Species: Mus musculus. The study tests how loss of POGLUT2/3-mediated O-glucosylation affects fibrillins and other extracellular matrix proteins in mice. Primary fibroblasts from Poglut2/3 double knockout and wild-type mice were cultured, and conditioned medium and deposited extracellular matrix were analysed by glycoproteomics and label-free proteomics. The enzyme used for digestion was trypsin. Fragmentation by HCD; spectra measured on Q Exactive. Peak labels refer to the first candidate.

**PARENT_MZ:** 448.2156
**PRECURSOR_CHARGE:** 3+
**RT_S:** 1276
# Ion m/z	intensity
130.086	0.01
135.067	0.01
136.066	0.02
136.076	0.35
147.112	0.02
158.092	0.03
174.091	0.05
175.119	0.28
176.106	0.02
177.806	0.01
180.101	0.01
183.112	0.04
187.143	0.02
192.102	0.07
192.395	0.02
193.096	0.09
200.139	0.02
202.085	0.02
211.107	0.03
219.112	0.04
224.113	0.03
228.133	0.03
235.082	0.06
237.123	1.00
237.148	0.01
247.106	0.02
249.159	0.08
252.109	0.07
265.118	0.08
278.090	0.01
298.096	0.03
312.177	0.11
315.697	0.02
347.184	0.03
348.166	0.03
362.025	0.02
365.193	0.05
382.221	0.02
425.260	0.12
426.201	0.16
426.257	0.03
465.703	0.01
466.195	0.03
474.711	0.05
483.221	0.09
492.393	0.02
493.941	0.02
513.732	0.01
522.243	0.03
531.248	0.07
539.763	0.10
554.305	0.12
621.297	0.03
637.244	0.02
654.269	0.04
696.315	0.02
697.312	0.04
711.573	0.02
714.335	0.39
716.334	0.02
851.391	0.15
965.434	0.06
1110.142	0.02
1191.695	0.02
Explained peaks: a2 at 237.123, y5 at 714.335, immonium Y at 136.076, y1 at 175.119, y6 2+ at 426.201, y6 at 851.391, y4 at 554.305, y3 at 425.260, y2 at 312.177, y8 2+ at 539.763, y7 2+ at 483.221, b2 at 265.118, y8-NH3 2+ at 531.248, int. NH at 252.109, y7 at 965.434, int. LNH at 365.193, y7-NH3 2+ at 474.711, y5-NH3 at 697.312, y9 2+ at 621.297, int. HC[Carbamidomethyl] at 298.096, int. NH-CO at 224.113, int. LN at 228.133, y1-NH3 at 158.092, b2-H2O at 247.106, int. LN-CO at 200.139, y5-H2O at 696.315
Call: TYLNHC[Carbamidomethyl]ELHR, 99%
Modifications: carbamidomethylation on C6
Mass error: +0.1 ppm
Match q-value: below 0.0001
From protein: Follistatin-related protein 1 (Fstl1, Q62356)